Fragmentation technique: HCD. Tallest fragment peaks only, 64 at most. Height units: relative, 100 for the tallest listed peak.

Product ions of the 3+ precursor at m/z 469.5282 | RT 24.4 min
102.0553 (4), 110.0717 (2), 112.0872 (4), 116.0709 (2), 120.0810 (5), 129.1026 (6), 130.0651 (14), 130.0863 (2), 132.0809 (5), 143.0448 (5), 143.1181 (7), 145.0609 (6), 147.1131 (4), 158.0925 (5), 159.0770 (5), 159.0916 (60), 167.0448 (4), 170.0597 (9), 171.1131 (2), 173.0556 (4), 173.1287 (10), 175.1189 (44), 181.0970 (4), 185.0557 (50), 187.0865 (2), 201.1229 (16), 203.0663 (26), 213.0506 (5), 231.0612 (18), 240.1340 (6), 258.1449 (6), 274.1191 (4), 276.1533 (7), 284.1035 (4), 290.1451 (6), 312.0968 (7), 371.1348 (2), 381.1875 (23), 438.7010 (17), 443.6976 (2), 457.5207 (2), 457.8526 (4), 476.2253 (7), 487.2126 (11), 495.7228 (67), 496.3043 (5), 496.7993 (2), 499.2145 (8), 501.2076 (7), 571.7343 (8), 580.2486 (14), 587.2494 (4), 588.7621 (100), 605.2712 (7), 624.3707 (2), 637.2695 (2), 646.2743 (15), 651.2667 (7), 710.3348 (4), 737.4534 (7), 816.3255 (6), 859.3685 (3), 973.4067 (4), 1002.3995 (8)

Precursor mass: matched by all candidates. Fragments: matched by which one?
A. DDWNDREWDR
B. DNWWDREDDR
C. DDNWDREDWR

Answer: A, DDWNDREWDR. b and y ions matched in the spectrum: 10 for A, 4 for B and 8 for C.

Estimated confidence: 99%
Labelled peaks:
  102.0553 immonium E
  112.0872 immonium R-17
  158.0925 y1-17
  159.0916 immonium W
  175.1189 y1
  203.0663 a2
  213.0506 b2-18
  231.0612 b2
  290.1451 y2
  381.1875 y5^2
  438.7010 y6^2
  476.2253 y3
  487.2126 y7-17^2
  495.7228 y7^2
  580.2486 y8-17^2
  588.7621 y8^2
  605.2712 y4
  637.2695 y9-18^2
  646.2743 y9^2
  859.3685 y6-17
  973.4067 y7-17